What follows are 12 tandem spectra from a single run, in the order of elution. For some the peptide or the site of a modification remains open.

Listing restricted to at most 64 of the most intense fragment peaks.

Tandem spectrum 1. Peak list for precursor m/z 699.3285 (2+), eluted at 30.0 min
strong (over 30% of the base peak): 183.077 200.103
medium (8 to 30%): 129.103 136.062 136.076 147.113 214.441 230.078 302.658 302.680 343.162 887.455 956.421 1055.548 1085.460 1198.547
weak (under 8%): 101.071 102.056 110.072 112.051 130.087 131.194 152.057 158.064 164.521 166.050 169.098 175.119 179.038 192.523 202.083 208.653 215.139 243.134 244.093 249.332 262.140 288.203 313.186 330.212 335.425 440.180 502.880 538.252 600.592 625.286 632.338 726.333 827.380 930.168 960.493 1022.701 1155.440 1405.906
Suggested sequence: no reliable match

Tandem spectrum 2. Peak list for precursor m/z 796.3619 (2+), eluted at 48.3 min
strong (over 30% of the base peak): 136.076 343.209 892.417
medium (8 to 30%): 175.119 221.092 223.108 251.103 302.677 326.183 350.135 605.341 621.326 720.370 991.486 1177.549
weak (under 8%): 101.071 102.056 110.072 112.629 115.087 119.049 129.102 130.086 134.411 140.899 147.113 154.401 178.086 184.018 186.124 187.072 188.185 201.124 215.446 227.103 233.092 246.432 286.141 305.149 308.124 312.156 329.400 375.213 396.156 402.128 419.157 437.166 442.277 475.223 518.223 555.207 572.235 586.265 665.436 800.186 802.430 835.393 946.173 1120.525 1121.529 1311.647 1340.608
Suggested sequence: YSYGEVGDDYVPAR at M+1 0.99
Explained peaks: 175.119 y(1), 343.209 y(3), 442.277 y(4), 605.341 y(5), 720.370 y(6), 835.393 y(7), 892.417 y(8), 991.486 y(9), 1120.525 y(10), 1177.549 y(11), 1340.608 y(12), 251.103 b(2), 326.183 y(3)-17, 233.092 b(2)-18, 396.156 b(3)-18, 223.108 a(2), 187.072 internal GE, 221.092 internal YG, 286.141 internal GEV, 308.124 internal SYG, 350.135 internal YGE, 437.166 internal SYGE, 475.223 internal DYVP, 102.056 immonium E, 136.076 immonium Y, 1121.529 y(10) iso1

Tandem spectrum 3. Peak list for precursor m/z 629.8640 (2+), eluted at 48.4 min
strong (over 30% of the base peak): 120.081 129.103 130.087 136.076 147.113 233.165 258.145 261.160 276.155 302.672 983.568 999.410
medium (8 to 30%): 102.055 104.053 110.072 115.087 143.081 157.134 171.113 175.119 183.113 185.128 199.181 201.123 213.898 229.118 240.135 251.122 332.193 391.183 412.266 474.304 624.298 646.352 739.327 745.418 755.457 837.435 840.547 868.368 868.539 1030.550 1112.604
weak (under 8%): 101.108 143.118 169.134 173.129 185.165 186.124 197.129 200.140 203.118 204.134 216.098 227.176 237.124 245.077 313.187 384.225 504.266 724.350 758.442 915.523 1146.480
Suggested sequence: KVDGIVGDLSVR at M+1 0.90
Explained peaks: 175.119 y(1), 474.304 y(4), 646.352 y(6), 745.418 y(7), 915.523 y(9), 1030.550 y(10), 1112.604 y(11)-17, 101.108 a(1)

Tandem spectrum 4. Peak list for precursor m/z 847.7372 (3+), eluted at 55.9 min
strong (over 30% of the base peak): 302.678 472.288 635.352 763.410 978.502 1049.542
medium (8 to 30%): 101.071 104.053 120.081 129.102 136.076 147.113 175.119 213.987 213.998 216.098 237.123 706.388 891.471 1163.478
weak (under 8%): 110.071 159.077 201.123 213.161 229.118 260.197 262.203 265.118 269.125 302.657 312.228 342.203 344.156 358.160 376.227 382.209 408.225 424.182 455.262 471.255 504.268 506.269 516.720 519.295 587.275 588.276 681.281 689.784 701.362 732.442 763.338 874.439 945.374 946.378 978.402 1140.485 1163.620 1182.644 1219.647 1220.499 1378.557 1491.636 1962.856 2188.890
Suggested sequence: MPDDRESNFAGTGLASQGAYPTVR at M+1 0.99
Explained peaks: 175.119 y(1), 472.288 y(4), 635.352 y(5), 706.388 y(6), 763.410 y(7), 382.209 y(7)^2, 891.471 y(8), 978.502 y(9), 1049.542 y(10), 1219.647 y(12), 945.374 b(8), 1163.478 b(10), 1220.499 b(11), 689.784 b(13)^2, 455.262 y(4)-17, 874.439 y(8)-17, 681.281 b(13)-17^2, 159.077 internal GT, 201.123 internal TV, 216.098 internal SQ, 344.156 internal ASQG, 101.071 immonium Q, 104.053 immonium M, 120.081 immonium F, 136.076 immonium Y, 946.378 b(8) iso1

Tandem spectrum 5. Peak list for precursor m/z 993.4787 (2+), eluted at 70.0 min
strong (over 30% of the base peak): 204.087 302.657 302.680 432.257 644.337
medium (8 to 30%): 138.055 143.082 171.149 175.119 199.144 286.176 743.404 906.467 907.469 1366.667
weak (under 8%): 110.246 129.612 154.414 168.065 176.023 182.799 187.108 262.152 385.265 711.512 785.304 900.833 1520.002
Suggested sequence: VVSMSDSDGSIYVPDGISR at M+2 0.90
Explained peaks: 175.119 y(1), 262.152 y(2), 432.257 y(4), 644.337 y(6), 743.404 y(7), 906.467 y(8), 199.144 b(2), 286.176 b(3), 171.149 a(2), 187.108 internal VS, 907.469 y(8) iso1

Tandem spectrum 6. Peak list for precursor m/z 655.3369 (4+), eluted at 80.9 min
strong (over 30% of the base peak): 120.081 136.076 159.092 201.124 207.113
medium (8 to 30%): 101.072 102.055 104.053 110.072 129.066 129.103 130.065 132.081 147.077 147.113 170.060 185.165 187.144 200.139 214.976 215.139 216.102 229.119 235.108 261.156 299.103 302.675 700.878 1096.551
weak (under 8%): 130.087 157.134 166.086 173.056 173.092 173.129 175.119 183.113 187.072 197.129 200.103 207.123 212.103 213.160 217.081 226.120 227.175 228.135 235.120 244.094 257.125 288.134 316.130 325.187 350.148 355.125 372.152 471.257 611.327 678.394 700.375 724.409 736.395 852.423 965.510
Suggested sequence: AYWEDGAQIIAPHDVNIINHVNK at M+1 0.80; alternatively AYWEDGAQIIAPHDVN(deam)IINHVNK 0.10
Deamidation and a 13C precursor both add about 1 Da.
Explained peaks (top candidate): 147.113 y(1), 261.156 y(2), 611.327 y(5), 724.409 y(6), 700.375 y(12)^2, 235.108 b(2), 129.103 y(1)-18, 130.087 y(1)-17, 207.113 a(2), 129.066 internal GA, 173.056 internal DG, 200.103 internal AQ, 200.139 internal NI-28, 207.123 internal PH-28, 227.175 internal II, 228.135 internal NI, 235.120 internal PH, 244.094 internal DGA, 257.125 internal GAQ, 288.134 internal WE-28, 316.130 internal WE, 350.148 internal YW, 372.152 internal DGAQ, 101.072 immonium Q, 102.055 immonium E, 110.072 immonium H, 136.076 immonium Y, 159.092 immonium W, 700.878 y(12)^2 iso1

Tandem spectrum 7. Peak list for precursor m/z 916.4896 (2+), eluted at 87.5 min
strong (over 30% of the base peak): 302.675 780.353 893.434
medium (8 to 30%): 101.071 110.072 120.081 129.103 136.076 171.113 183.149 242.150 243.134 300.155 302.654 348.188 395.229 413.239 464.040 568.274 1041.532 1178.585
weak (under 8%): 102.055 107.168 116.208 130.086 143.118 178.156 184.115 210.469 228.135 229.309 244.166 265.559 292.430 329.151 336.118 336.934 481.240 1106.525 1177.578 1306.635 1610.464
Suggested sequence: LGLELQANVLPDGYNSK at M+1 0.80
Explained peaks: 348.188 y(3), 568.274 y(5), 780.353 y(7), 893.434 y(8), 1177.578 y(11), 171.113 b(2), 413.239 b(4), 129.103 y(1)-18, 130.086 y(1)-17, 395.229 b(4)-18, 143.118 a(2), 242.150 internal LQ, 243.134 internal LE, 300.155 internal GLE, 336.118 internal DGY, 101.071 immonium Q, 102.055 immonium E, 136.076 immonium Y, 1178.585 y(11) iso1

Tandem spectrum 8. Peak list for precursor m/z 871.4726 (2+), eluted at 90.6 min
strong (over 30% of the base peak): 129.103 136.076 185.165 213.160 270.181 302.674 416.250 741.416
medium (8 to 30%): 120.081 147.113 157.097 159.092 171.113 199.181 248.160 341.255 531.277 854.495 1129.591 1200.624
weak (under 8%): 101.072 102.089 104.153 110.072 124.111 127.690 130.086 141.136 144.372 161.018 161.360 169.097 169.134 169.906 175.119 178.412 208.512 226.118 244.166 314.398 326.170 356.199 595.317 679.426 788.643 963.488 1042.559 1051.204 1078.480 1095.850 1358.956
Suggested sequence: VLGVGDASGMLPIDPATK at M+1 0.99
Explained peaks: 147.113 y(1), 248.160 y(2), 416.250 y(4), 531.277 y(5), 741.416 y(7), 854.495 y(8), 1042.559 y(10), 1129.591 y(11), 1200.624 y(12), 213.160 b(2), 270.181 b(3), 129.103 y(1)-18, 130.086 y(1)-17, 185.165 a(2), 157.097 internal GV, 169.097 internal PA, 171.113 internal LG, 326.170 internal PID

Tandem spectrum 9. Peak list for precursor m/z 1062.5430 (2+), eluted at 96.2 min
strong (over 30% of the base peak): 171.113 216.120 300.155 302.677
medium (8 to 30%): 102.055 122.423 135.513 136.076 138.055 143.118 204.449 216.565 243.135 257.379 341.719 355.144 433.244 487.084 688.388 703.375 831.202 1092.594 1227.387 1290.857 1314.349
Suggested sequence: GLEIEDPNYLYLGNVTANK at M+1 0.90
Explained peaks: 433.244 y(4), 703.375 y(7), 171.113 b(2), 300.155 b(3), 143.118 a(2), 102.055 immonium E, 136.076 immonium Y

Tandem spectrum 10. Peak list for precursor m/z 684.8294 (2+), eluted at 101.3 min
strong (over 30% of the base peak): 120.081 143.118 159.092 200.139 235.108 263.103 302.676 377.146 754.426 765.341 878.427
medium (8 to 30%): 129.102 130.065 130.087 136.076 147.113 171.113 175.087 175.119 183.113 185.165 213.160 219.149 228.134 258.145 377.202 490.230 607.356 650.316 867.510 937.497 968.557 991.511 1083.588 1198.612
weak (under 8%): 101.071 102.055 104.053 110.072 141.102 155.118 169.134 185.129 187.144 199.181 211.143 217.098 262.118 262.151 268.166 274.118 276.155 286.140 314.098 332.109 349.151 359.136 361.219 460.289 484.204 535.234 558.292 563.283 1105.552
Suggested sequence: DFNLIDSWTEK at M+1 0.99
Explained peaks: 147.113 y(1), 276.155 y(2), 377.202 y(3), 563.283 y(4), 650.316 y(5), 765.341 y(6), 878.427 y(7), 991.511 y(8), 1105.552 y(9), 263.103 b(2), 377.146 b(3), 490.230 b(4), 129.102 y(1)-18, 130.087 y(1)-17, 258.145 y(2)-18, 359.136 b(3)-18, 235.108 a(2), 349.151 a(3), 200.139 internal NL-28, 228.134 internal NL, 262.118 internal FN, 274.118 internal SW, 102.055 immonium E, 120.081 immonium F, 159.092 immonium W

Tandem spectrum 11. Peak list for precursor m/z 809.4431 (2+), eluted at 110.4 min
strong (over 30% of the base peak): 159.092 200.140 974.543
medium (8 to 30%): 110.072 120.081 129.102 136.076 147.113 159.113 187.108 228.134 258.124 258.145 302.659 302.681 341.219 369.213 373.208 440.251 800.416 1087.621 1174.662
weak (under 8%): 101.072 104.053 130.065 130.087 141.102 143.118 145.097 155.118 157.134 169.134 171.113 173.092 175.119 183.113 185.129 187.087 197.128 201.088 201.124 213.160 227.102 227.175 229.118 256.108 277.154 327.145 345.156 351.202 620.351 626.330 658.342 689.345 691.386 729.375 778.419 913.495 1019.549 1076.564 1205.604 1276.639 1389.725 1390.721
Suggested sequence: NILAEYLAAGIDPEK at M+1 0.90
Explained peaks: 147.113 y(1), 373.208 y(3), 658.342 y(6), 729.375 y(7), 800.416 y(8), 913.495 y(9), 1076.564 y(10), 1205.604 y(11), 1276.639 y(12), 1389.725 y(13), 228.134 b(2), 341.219 b(3), 129.102 y(1)-18, 130.087 y(1)-17, 258.145 y(2)-18, 200.140 a(2), 136.076 immonium Y, 1390.721 y(13) iso1

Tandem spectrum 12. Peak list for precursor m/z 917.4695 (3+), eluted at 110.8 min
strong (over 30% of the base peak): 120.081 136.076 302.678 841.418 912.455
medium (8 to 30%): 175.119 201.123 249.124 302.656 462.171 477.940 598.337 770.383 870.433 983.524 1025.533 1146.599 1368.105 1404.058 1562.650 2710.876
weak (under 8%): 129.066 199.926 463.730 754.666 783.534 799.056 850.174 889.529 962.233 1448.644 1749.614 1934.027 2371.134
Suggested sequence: LIDREGEGIYTNTFNIAAGDLYFR at M+2 0.85
Explained peaks: 175.119 y(1), 598.337 y(4), 770.383 y(6), 841.418 y(7), 912.455 y(8), 1025.533 y(9), 870.433 b(8), 983.524 b(9), 1146.599 b(10), 129.066 internal AG, 249.124 internal TF, 120.081 immonium F, 136.076 immonium Y

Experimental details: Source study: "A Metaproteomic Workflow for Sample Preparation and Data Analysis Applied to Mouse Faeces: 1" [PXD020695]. Recorded for this sample: organism: mouse gut metagenome; material: faeces. The digestion used trypsin. Which instrument and fragmentation? Q Exactive HF and HCD.